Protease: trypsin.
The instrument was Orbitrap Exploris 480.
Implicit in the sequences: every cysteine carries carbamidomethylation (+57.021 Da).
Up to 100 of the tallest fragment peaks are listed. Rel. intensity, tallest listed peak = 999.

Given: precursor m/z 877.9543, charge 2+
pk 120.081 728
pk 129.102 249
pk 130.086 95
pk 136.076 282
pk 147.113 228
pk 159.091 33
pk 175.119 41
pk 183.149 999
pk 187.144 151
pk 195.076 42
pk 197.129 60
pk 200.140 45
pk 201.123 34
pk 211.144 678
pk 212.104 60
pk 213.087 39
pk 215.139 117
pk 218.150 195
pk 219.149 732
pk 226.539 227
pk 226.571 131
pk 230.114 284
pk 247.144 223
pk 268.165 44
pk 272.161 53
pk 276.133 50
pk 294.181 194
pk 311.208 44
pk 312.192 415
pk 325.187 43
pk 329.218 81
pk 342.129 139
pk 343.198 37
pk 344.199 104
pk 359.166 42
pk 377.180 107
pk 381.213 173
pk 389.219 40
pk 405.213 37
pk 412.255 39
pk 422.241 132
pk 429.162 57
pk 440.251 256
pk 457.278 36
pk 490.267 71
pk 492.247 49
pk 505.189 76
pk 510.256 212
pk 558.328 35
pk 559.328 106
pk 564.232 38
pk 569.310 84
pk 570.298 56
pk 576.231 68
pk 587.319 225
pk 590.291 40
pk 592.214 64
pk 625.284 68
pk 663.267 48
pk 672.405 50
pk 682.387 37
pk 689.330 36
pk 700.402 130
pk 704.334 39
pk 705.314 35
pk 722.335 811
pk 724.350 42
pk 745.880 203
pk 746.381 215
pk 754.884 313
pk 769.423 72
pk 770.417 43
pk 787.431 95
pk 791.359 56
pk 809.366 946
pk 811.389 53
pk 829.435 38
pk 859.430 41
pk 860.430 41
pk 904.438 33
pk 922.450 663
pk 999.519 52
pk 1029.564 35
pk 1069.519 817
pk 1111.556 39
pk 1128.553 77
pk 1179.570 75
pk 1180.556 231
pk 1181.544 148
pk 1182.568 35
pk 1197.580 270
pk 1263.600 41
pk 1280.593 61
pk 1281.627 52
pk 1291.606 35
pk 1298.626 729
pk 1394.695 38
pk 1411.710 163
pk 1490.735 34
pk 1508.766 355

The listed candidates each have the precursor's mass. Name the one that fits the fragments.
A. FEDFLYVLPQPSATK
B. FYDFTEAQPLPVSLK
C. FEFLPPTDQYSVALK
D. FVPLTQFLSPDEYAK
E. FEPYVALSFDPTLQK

FVPLTQFLSPDEYAK (D). Counting the matched b and y ions gives 2 for A, 1 for B, 1 for C, 18 for D and 1 for E.

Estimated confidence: very strong, 99%
Assignments:
120.081 → imm(F)
129.102 → y1-H2O
130.086 → y1-NH3
136.076 → imm(Y)
147.113 → y1
183.149 → internal-PL-CO
187.144 → internal-LT-CO
197.129 → internal-VP
200.140 → y2-H2O
201.123 → y2-NH3
211.144 → internal-PL
212.104 → internal-TQ-H2O
213.087 → internal-PD
215.139 → internal-LT
218.150 → y2
219.149 → a2
230.114 → internal-TQ
247.144 → b2
276.133 → internal-QF
294.181 → internal-PLT-H2O
312.192 → internal-PLT
325.187 → internal-LTQ-H2O
342.129 → internal-PDE
343.198 → internal-LTQ
344.199 → b3
377.180 → internal-TQF
381.213 → y3
389.219 → internal-QFL
429.162 → internal-SPDE
440.251 → internal-PLTQ
457.278 → b4
490.267 → internal-LTQF
492.247 → y4-H2O
505.189 → internal-PDEY
510.256 → y4
558.328 → b5
576.231 → internal-PDEYA
587.319 → internal-PLTQF
590.291 → y10-H2O²⁺
625.284 → y5
700.402 → internal-PLTQFL
705.314 → y6-NH3
722.335 → y6
745.880 → y13-H2O²⁺
746.381 → y13-H2O²⁺+i
754.884 → y13²⁺
791.359 → y7-H2O
809.366 → y7
904.438 → y8-H2O
922.450 → y8
1069.519 → y9
1179.570 → y10-H2O
1180.556 → y10-NH3
1197.580 → y10
1298.626 → y11
1394.695 → y12-NH3
1411.710 → y12
1508.766 → y13